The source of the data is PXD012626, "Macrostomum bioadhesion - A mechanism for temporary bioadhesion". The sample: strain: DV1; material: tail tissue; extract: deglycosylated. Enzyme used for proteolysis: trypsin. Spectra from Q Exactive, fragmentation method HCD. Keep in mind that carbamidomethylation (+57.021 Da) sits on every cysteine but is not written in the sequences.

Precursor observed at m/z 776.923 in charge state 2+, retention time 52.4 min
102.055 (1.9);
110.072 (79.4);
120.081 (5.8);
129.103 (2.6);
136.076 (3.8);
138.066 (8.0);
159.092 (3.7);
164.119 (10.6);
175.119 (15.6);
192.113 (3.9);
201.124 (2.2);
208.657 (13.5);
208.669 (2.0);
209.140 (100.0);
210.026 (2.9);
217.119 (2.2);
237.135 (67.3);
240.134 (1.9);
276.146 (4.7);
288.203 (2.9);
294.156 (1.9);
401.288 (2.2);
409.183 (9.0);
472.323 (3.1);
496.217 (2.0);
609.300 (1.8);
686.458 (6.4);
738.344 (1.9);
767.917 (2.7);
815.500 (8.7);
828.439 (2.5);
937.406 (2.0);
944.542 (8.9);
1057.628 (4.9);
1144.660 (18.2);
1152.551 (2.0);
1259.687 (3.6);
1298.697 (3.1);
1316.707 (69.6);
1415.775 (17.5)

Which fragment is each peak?
* 175.119 = y1
* 288.203 = y2
* 401.288 = y3
* 472.323 = y4
* 686.458 = y6
* 815.500 = y7
* 944.542 = y8
* 1057.628 = y9
* 1144.660 = y10
* 1259.687 = y11
* 1316.707 = y12
* 1415.775 = y13
* 237.135 = b2
* 294.156 = b3
* 409.183 = b4
* 496.217 = b5
* 609.300 = b6
* 738.344 = b7
* 1152.551 = b11
* 1298.697 = y12-H2O
* 276.146 = b3-H2O
* 209.140 = a2
* 767.917 = parent-H2O++
* 201.124 = SL internal
* 102.055 = immonium E
* 110.072 = immonium H

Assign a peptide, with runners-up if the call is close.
{"HVGDSLEETLALIR": 0.99}

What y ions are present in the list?
y1, y2, y3, y4, y6, y7, y8, y9, y10, y11, y12 and y13.

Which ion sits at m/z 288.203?
The peak at m/z 288.203 is y2: the last 2 residues (IR), charge 1+.

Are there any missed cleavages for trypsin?
It has none.

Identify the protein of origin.
Spectrin beta chain (BOX15_Mlig013263g1, A0A267FG89), residues 2051 to 2064; number of other genes with the same peptide: 6.